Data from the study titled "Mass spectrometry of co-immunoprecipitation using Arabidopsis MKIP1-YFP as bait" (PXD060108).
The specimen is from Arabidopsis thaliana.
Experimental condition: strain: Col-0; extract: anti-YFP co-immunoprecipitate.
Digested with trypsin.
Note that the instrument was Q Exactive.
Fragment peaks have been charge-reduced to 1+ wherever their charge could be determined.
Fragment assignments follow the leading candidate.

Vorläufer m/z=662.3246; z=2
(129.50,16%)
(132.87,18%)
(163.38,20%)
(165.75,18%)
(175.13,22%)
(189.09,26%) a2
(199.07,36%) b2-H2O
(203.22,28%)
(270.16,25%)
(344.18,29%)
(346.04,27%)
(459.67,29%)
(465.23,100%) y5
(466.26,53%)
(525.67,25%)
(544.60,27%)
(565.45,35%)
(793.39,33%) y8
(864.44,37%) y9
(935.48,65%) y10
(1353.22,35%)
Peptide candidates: {"DTATAAQTVSSSGK": "90%"}
Mods: none | Molecular formula: C52H90N16O24 | Theoretical neutral mass: 1322.6314 Da | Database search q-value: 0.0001